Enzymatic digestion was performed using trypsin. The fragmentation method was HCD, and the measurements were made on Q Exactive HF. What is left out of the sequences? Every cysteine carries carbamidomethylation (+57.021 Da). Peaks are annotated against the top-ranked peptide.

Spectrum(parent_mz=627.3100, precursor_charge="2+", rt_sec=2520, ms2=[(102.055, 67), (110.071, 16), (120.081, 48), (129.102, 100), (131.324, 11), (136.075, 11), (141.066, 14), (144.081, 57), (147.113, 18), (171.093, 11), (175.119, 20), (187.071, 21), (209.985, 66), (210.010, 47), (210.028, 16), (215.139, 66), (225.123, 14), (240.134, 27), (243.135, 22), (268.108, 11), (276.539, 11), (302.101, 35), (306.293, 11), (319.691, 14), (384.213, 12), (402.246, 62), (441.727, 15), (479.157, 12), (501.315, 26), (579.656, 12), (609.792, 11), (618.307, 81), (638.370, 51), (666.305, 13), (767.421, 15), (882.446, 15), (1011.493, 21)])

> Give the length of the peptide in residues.
It contains 10 residues.

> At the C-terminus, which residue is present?
That is arginine (R).

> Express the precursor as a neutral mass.
1252.605 Da, calculated as (m/z − 1.00728) × 2.

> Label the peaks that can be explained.
102.055,a1
110.071,immonium H
175.119,y1
215.139,a2
225.123,b2-H2O
243.135,b2
319.691,y5^2
384.213,y6^2
402.246,y3
441.727,y7^2
501.315,y4
618.307,precursor-H2O^2
638.370,y5
767.421,y6
882.446,y7
1011.493,y8

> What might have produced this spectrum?
ELEDEHVLNR
Chance of being right: 99%
Lower-ranked matches: nothing close

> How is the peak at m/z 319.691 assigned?
Ion: y5^2. m/z: 319.691. Corresponds to the last 5 residues (HVLNR), charge 2+.

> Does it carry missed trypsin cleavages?
None were missed.